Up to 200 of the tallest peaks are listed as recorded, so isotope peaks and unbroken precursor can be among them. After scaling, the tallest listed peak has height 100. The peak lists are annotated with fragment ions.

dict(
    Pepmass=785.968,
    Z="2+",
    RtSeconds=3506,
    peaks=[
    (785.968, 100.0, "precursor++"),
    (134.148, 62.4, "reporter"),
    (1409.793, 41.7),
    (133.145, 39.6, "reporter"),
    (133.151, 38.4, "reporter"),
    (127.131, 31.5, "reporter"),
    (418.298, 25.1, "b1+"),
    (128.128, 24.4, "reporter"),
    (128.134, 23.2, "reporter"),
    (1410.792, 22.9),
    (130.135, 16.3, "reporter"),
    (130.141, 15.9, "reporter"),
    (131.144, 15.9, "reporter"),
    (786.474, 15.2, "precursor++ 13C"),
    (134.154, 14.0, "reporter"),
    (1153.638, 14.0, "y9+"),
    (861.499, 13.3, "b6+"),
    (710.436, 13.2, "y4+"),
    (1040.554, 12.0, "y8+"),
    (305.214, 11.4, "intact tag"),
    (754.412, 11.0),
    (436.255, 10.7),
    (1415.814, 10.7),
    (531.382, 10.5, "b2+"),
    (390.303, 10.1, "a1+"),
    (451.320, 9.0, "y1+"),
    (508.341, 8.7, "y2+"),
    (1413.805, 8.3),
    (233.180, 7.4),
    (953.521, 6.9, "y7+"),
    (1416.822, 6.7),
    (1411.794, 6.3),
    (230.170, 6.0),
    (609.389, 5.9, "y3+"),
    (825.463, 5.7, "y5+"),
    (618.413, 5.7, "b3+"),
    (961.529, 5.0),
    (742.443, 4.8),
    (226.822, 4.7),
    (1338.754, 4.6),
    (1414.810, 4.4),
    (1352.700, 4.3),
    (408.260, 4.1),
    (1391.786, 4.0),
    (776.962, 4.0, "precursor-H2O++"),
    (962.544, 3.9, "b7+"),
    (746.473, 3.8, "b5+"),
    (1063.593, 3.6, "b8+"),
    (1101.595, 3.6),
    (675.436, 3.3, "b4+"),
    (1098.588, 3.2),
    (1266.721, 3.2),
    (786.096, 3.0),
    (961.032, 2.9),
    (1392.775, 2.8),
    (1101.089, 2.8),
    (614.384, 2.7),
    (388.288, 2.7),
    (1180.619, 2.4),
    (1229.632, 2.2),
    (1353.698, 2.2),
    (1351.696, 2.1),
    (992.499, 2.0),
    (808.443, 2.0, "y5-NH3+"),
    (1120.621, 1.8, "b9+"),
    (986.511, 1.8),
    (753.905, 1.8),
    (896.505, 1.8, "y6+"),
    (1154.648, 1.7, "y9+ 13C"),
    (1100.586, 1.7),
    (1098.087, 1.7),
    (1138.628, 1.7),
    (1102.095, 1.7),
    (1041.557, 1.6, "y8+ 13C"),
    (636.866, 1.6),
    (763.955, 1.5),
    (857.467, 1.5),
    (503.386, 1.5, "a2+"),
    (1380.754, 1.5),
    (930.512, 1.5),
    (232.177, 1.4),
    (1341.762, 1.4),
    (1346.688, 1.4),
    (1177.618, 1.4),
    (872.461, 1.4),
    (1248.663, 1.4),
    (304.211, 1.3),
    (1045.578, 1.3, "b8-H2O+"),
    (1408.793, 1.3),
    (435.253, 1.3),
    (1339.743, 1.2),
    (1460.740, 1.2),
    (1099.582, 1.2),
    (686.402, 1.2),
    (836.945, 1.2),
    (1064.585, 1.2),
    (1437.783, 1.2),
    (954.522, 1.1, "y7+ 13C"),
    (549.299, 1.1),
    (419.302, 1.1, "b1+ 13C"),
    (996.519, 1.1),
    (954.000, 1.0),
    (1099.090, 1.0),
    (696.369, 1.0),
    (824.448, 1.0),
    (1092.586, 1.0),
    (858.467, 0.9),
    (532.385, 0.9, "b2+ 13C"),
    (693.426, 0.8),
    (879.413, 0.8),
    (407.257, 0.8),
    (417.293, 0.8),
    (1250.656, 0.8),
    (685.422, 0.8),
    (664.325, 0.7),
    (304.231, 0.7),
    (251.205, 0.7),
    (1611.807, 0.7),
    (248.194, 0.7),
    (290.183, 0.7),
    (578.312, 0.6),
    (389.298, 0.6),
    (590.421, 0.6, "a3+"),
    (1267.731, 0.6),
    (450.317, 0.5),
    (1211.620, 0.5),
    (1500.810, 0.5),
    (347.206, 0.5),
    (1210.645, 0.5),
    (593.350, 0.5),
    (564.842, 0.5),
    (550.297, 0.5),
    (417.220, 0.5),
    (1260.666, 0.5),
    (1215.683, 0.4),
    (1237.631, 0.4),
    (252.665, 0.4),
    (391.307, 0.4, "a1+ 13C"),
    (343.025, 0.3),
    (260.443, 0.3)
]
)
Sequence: [TMTpro]-ILSGADTTGK[TMTpro]
Estimated probability: 0.99
Could also be: -
Elemental formula: C56[13C]14H121N13[15N]4O22 | Matched intensity: 68% | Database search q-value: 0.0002 | Protein: Type II secretion system protein GspG C-terminal domain-containing protein (Bd0224, Q6MR74) | Position in protein: 134-143 | Precursor neutral mass: 1569.921 Da

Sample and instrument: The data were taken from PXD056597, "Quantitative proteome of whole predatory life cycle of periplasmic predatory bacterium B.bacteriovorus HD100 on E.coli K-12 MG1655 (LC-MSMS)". The specimen is from Bdellovibrio bacteriovorus HD100. The sample: strain: HD100 and K-12 MG1655; material: cell pellet; genotype: wild type; medium: Ca/HEPES buffer. The proteins underwent trypsin digestion. Note that the instrument was Orbitrap Fusion Lumos.